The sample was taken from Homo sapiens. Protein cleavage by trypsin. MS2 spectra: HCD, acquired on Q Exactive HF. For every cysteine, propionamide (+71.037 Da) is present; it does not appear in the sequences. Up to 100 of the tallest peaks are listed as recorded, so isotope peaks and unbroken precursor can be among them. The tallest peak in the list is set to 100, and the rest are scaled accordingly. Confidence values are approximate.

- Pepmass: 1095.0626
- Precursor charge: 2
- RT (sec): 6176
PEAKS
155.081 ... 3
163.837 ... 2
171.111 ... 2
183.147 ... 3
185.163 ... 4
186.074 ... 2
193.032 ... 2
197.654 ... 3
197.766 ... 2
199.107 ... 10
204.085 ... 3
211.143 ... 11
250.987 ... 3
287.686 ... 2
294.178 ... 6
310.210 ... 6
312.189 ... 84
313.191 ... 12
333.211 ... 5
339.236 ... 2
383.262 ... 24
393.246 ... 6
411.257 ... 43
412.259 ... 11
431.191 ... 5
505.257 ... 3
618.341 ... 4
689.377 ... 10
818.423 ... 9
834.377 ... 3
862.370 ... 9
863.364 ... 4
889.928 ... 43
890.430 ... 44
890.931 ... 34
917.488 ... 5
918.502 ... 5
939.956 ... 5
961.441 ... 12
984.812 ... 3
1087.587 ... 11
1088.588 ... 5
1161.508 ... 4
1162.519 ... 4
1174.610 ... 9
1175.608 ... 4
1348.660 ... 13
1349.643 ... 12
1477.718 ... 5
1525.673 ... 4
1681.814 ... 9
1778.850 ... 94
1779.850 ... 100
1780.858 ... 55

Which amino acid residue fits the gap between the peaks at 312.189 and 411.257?
Here the gap is 99.068, a match for valine (V) with its residue mass of 99.068.

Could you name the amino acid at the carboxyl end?
That is lysine (K).

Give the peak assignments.
y3+ +SVK 333.211, y5+ +GD 505.257, y6+ +L 618.341, y7+ +A 689.377, y8+ +E 818.423, y9+ +V 917.488, y11+ +GI 1087.587, y13+ +CS 1348.660, y14+ +E 1477.718, y16+ +GF 1681.814, y17+ +P 1778.850, y17++ 889.928, b2+ +TP 199.107, b3+ +L 312.189, b4+ +V 411.257, b3-H2O+ 294.178, b4-H2O+ 393.246, a2+ 171.111, a4+ 383.262, internal-PG 155.081, internal-PL-CO 183.147, internal-PL 211.143, internal-PLV 310.210, internal-PGFE 431.191, b3+ isotope 313.191, b4+ isotope 412.259, y17++ isotope 890.430, y17++ 2nd isotope 890.931, y11+ isotope 1088.588, y17+ isotope 1779.850, y17+ 2nd isotope 1780.858

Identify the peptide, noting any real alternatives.
1. TPLVPGFECSGIVEALGDSVK (confidence 99%)

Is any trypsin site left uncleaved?
No, none.